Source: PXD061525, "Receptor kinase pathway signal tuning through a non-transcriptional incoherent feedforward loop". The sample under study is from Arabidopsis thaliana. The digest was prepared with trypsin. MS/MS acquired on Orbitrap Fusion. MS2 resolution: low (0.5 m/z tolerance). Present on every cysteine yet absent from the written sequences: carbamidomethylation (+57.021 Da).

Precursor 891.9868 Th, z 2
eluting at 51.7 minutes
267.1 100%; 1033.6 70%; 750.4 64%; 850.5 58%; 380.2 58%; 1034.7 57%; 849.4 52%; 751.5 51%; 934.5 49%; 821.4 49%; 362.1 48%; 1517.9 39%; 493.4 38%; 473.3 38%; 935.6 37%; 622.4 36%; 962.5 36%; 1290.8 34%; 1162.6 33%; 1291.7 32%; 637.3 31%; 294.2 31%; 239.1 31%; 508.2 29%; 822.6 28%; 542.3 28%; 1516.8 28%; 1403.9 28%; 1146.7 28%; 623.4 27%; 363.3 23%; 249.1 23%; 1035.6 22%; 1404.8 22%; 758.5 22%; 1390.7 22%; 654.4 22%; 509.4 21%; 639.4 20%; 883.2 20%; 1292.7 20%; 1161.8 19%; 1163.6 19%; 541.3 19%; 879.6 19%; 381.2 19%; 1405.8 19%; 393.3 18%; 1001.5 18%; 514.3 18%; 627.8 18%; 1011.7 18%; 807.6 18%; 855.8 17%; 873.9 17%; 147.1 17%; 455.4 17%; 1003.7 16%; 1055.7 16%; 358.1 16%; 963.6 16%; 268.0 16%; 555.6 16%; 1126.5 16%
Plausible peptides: {"HEIIEQVLAIEDVFK": "secure, 99%"}
Modifications: none; Calculated monoisotopic mass: 1781.9564 Da; Precursor error: +1.5 ppm; Cleavages seen: 12 of 14; From protein: Radical SAM superfamily protein (At2g39670, F4IVY6); Position in protein: 201-215; Precursor neutral mass: 1781.959 Da
Marked peaks: y1 at 147.1 | a2 at 239.1 | b2-H2O at 249.1 | b2 at 267.1 | y2 at 294.2 | b3-H2O at 362.1 | b3 at 380.2 | b3+i at 381.2 | y3 at 393.3 | b4 at 493.4 | y4 at 508.2 | b5 at 622.4 | y5 at 637.3 | y6 or b6 at 750.4 | y7 at 821.4 | y7+i at 822.6 | b7 at 849.4 | prec-H2O^2 at 883.2 | y8 at 934.5 | y8+i at 935.6 | b8 at 962.5 | b8+i at 963.6 | y9 at 1033.6 | y9+i at 1034.7 | b10 at 1146.7 | y11 at 1290.8 | y11+i at 1291.7 | b12 at 1390.7 | y12 at 1403.9 | y12+i at 1404.8 | y13 at 1516.8